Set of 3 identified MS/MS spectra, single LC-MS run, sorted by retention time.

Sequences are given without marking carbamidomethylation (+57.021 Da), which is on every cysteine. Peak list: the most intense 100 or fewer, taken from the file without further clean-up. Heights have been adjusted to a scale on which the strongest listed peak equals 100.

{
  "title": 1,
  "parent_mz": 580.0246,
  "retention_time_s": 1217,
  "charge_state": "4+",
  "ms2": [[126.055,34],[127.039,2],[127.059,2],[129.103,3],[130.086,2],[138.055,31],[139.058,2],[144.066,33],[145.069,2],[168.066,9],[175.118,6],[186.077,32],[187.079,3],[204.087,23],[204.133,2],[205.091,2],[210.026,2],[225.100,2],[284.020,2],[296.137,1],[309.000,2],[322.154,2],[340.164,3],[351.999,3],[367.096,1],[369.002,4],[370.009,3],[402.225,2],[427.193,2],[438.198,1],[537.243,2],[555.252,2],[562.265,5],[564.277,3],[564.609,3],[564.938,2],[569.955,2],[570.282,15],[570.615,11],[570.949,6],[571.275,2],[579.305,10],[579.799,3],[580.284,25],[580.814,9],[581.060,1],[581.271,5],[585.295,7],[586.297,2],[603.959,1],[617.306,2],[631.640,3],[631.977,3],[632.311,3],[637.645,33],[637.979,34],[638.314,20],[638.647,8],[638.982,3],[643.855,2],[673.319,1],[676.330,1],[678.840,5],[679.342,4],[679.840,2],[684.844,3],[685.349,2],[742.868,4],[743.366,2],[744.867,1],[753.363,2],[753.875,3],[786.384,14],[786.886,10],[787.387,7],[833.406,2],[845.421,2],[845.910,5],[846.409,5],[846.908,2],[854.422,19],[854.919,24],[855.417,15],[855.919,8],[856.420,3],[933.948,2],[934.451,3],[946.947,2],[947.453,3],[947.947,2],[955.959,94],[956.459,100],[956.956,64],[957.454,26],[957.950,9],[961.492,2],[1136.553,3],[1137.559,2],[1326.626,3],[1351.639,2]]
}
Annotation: ox HexNAc fragment = 138.055, ox HexNAc fragment iso1 = 139.058, ox HexNAc fragment = 144.066, ox HexNAc fragment iso1 = 145.069, ox HexNAc-2H2O = 168.066, y1 = 175.118, ox HexNAc-H2O = 186.077, ox HexNAc-H2O iso1 = 187.079, ox HexNAc = 204.087, ox HexNAc iso1 = 205.091, internal HS = 225.100, b3-H2O = 322.154, b3 = 340.164, b4 = 427.193, b5-H2O = 537.243, b5 = 555.252, Y0^3+ = 569.955, y4 = 585.295, y4 iso1 = 586.297, Y1^3+ = 637.645, Y1^3+ iso1 = 637.979, Y1^3+ iso2 = 638.314, Y1^3+ iso3 = 638.647, y11-NH3^2+ = 676.330, y11^2+ = 684.844, y11^2+ iso1 = 685.349, y12-NH3^2+ = 744.867, y12^2+ = 753.363, Y0^2+ = 854.422, Y0^2+ iso1 = 854.919, Y0^2+ iso2 = 855.417, Y0^2+ iso3 = 855.919, Y1^2+ = 955.959, Y1^2+ iso1 = 956.459, Y1^2+ iso2 = 956.956, Y1^2+ iso3 = 957.454, y9-NH3 = 1136.553, y9-NH3 iso1 = 1137.559, y11-NH3 = 1351.639
Peptide matches: {"TTHSQPVTRDCHLR, carrying O-linked sugar of composition HexNAc3 (+609.238 Da) at an undetermined site": 0.90}

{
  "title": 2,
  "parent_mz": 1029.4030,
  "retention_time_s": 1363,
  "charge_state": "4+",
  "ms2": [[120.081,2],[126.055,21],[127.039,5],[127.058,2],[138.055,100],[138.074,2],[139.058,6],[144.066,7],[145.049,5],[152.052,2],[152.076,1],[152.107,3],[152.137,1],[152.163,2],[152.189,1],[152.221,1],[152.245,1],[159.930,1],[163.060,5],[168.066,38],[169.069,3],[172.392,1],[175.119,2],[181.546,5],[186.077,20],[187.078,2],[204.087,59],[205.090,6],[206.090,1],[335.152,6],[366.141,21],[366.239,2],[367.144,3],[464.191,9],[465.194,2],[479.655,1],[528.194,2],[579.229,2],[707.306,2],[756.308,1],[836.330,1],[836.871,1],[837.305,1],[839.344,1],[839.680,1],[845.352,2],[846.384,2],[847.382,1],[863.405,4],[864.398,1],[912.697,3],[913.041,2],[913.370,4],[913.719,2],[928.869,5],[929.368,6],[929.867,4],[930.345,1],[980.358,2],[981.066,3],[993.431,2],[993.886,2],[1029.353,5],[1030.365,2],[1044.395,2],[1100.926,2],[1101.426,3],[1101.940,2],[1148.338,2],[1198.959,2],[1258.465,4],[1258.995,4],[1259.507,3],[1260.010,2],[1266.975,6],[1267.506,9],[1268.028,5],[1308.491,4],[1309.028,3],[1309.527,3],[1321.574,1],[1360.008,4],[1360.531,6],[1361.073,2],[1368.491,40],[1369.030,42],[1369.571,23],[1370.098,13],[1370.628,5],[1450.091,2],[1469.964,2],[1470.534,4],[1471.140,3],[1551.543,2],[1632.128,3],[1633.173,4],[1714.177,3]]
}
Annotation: imm. F = 120.081, ox HexNAc fragment = 138.055, ox HexNAc fragment iso1 = 139.058, ox HexNAc fragment = 144.066, ox HexNAc-2H2O = 168.066, ox HexNAc-2H2O iso1 = 169.069, y1 = 175.119, ox HexNAc-H2O = 186.077, ox HexNAc-H2O iso1 = 187.078, ox HexNAc = 204.087, ox HexNAc iso1 = 205.090, y2 = 335.152, ox HexHexNAc = 366.141, ox HexHexNAc iso1 = 367.144, y3 = 464.191, y3 iso1 = 465.194, ox Hex2HexNAc = 528.194, y4 = 579.229, y5 = 707.306, y12^2+ = 756.308, y13^2+ = 836.330, b8-NH3 = 845.352, y6-NH3 = 846.384, y6-NH3 iso1 = 847.382, y6 = 863.405, Y1^3+ = 912.697, y15^2+ = 928.869, y15^2+ iso1 = 929.368, y15^2+ iso2 = 929.867, y18^2+ = 1100.926, y18^2+ iso1 = 1101.426, Y4^2+ = 1632.128
Peptide matches: {"FAN(HexNAc3Hex6)NTEGQCGTCTNDRKDECR": 0.90}

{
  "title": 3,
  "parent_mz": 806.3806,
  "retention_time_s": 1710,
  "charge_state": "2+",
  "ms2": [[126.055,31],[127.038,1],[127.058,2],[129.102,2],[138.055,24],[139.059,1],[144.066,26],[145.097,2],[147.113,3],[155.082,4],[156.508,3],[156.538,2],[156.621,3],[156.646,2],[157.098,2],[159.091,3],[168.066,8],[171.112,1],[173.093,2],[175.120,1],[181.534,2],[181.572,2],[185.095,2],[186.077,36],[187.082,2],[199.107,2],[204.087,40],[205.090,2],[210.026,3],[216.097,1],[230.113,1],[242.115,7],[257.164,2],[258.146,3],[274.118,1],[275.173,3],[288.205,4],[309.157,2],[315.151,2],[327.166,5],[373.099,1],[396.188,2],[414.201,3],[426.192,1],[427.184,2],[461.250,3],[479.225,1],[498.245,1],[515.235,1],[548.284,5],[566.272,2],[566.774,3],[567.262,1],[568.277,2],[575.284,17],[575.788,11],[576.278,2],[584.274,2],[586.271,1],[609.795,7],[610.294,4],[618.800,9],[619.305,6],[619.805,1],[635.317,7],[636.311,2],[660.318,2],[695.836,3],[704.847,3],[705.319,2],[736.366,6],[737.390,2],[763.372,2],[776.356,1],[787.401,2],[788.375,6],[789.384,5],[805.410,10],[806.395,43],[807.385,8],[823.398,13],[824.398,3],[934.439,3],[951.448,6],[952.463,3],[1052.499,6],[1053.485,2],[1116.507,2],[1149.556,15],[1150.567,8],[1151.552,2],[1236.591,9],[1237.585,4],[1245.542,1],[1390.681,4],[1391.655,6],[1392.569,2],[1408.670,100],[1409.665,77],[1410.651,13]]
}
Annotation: y1-H2O = 129.102, ox HexNAc fragment = 138.055, ox HexNAc fragment iso1 = 139.059, ox HexNAc fragment = 144.066, a2 = 145.097, y1 = 147.113, b2-H2O = 155.082, internal SP-CO = 157.098, imm. W = 159.091, ox HexNAc-2H2O = 168.066, internal PT-CO = 171.112, b2 = 173.093, internal SP = 185.095, ox HexNAc-H2O = 186.077, ox HexNAc-H2O iso1 = 187.082, internal PT = 199.107, ox HexNAc = 204.087, ox HexNAc iso1 = 205.090, internal QS = 216.097, internal TQ = 230.113, b3-H2O = 242.115, y2-H2O = 257.164, y2-NH3 = 258.146, internal SW = 274.118, y2 = 275.173, internal PTQ-H2O = 309.157, internal PTQ = 327.166, internal SPTQ = 414.201, y3 = 461.250, y4 = 548.284, y10-H2O^2+ = 566.272, y10-NH3^2+ = 566.774, b6-H2O = 568.277, y10^2+ = 575.284, y10^2+ iso1 = 575.788, y11-H2O^2+ = 609.795, y11-H2O^2+ iso1 = 610.294, y11^2+ = 618.800, y11^2+ iso1 = 619.305, y11^2+ iso2 = 619.805, y5 = 635.317, y12-H2O^2+ = 660.318, Y0^2+ = 704.847, y6 = 736.366, y7 = 823.398, y7 iso1 = 824.398, y8-NH3 = 934.439, y8 = 951.448, y9 = 1052.499, b11-H2O = 1116.507, y10 = 1149.556, y10 iso1 = 1150.567, y11 = 1236.591, y11 iso1 = 1237.585, b12-NH3 = 1245.542, Y0 = 1408.670, Y0 iso1 = 1409.665
Peptide matches: {"ATSPTQSTSSWQK plus O-linked sugar of composition HexNAc1 (+203.079 Da), site not determined": 0.90}

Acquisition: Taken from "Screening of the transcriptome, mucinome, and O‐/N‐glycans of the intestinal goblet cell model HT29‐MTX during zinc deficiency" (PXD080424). Species sampled: Homo sapiens. Enzyme: trypsin. Instrument: Orbitrap Eclipse, HCD.